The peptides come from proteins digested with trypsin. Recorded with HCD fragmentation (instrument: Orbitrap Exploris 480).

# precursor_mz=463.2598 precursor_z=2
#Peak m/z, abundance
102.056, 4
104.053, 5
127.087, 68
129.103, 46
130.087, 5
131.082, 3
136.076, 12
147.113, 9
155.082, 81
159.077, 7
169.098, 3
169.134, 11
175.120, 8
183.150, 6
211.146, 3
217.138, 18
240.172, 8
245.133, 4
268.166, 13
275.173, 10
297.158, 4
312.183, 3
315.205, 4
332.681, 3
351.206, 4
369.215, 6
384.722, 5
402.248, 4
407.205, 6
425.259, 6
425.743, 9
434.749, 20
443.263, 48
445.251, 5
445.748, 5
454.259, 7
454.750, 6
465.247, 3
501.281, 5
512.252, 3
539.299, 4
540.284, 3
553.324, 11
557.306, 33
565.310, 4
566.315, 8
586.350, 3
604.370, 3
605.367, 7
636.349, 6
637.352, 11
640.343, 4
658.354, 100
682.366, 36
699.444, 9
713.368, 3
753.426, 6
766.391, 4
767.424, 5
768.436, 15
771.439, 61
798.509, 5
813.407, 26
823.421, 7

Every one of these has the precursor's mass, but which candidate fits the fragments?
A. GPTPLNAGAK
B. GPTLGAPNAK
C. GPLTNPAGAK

Option: C; peptide: GPLTNPAGAK. Matching the b and y ions to the spectrum gives 5 for A, 6 for B and 10 for C.

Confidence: 99%
Interpreted peaks:
| m/z | ion |
|---|---|
| 127.09 | a2 |
| 129.10 | y1-H2O |
| 130.09 | y1-NH3 |
| 147.11 | y1 |
| 155.08 | b2 |
| 169.10 | PA internal |
| 183.15 | PL-CO internal |
| 211.15 | PL internal |
| 240.17 | a3 |
| 268.17 | b3 |
| 275.17 | y3 |
| 297.16 | PAGA internal |
| 351.21 | b4-H2O |
| 369.22 | b4 |
| 425.74 | y9-H2O²⁺ |
| 434.75 | y9²⁺ |
| 443.26 | y5 |
| 454.26 | precursor-H2O²⁺ |
| 454.75 | precursor-NH3²⁺ |
| 465.25 | b5-H2O |
| 540.28 | y6-NH3 |
| 557.31 | y6 |
| 640.34 | y7-H2O |
| 658.35 | y7 |
| 753.43 | y8-H2O |
| 771.44 | y8 |